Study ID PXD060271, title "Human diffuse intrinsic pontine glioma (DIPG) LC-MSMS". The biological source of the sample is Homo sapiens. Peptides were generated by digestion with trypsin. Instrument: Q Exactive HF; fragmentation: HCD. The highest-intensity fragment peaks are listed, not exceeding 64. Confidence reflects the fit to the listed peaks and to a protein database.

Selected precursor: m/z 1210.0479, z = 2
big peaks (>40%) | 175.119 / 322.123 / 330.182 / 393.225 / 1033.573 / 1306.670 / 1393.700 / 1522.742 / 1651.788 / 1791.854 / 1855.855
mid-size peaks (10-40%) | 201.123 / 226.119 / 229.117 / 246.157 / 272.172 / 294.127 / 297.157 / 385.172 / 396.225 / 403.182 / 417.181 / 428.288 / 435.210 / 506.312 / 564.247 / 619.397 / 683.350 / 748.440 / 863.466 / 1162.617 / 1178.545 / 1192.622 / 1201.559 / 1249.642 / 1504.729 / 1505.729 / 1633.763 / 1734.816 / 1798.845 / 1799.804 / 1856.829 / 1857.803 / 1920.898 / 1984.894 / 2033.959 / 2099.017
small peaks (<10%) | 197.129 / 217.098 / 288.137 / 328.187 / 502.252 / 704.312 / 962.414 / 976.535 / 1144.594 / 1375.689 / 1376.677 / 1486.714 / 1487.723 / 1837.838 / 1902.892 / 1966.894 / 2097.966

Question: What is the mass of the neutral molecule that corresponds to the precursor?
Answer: Mass (neutral) 2418.081 Da, computed as (m/z − 1.00728) × 2.

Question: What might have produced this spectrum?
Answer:
1. FC[Propionamide]LEGM[Oxidation]EESGSEGLDELIFAR | 99%

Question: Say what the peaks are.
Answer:
y1: 175.119
internal LD-CO: 201.123
internal LD: 229.117
y2: 246.157
internal C[Propionamide]L: 288.137
a2: 294.127
b2: 322.123
y3: 393.225
internal C[Propionamide]LE: 417.181
b3: 435.210
y4: 506.312
b4: 564.247
y5: 619.397
b6-CH4SO: 704.312
y6: 748.440
y7: 863.466
y8: 976.535
y9: 1033.573
y10-H2O: 1144.594
y10: 1162.617
y11: 1249.642
y12: 1306.670
y13-H2O: 1375.689
y13-NH3: 1376.677
y13: 1393.700
y14-H2O: 1504.729
y14-NH3: 1505.729
y14: 1522.742
y15-H2O: 1633.763
y15: 1651.788
y16-CH4SO: 1734.816
y17-CH4SO: 1791.854
y16: 1798.845
y17-H2O: 1837.838
y17: 1855.855
y18-CH4SO: 1920.898
y18-H2O: 1966.894
y18: 1984.894
y19: 2097.966